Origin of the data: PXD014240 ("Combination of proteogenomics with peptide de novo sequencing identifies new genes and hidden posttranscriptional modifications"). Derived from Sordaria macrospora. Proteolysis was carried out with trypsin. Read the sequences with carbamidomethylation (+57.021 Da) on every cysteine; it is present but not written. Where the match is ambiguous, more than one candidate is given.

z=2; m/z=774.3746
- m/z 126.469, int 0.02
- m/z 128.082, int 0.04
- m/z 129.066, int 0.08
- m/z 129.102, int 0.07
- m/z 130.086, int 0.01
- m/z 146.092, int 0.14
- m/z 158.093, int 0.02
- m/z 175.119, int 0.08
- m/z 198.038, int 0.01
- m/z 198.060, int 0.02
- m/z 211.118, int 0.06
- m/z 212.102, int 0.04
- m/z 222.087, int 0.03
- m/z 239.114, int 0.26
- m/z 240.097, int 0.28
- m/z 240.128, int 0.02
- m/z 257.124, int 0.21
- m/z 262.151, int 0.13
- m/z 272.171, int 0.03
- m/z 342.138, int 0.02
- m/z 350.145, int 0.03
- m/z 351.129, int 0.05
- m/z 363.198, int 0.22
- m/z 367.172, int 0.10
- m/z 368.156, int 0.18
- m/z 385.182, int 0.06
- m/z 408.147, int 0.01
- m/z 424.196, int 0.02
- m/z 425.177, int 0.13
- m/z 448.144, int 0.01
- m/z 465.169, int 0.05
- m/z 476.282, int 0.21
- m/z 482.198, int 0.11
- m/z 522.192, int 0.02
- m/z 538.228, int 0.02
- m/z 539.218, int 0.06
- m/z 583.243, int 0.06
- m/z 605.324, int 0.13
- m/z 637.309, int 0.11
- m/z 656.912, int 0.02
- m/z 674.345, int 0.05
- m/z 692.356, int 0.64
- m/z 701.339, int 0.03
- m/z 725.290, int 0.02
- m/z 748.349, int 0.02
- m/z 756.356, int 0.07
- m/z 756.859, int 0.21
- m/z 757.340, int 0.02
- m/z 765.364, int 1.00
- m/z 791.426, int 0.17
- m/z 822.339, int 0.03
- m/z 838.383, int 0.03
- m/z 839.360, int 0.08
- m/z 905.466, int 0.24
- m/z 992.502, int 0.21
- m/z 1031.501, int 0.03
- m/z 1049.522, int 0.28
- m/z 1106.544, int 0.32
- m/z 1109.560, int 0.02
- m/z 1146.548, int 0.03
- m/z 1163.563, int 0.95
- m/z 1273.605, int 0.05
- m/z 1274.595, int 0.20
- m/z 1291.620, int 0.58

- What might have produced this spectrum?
  QQQGGGSNVSELTSR
Confidence: firm

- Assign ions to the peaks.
  158.093 (y1-NH3), 175.119 (y1), 239.114 (b2-H2O), 240.097 (b2-NH3), 257.124 (b2), 262.151 (y2), 363.198 (y3), 367.172 (b3-H2O), 368.156 (b3-NH3), 385.182 (b3), 424.196 (b4-H2O), 425.177 (b4-NH3), 476.282 (y4), 482.198 (b5-NH3), 539.218 (b6-NH3), 605.324 (y5), 637.309 (y13-H2O^2), 674.345 (y6-H2O), 692.356 (y6), 701.339 (y14-H2O^2), 765.364 (precursor-H2O^2), 791.426 (y7), 838.383 (b9-H2O), 839.360 (b9-NH3), 905.466 (y8), 992.502 (y9), 1031.501 (y10-H2O), 1049.522 (y10), 1106.544 (y11), 1163.563 (y12), 1273.605 (y13-H2O), 1274.595 (y13-NH3), 1291.620 (y13)

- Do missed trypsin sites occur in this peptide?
  No missed cleavages.

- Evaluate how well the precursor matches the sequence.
  The deviation from the calculated m/z of 774.3741 is +0.7 ppm.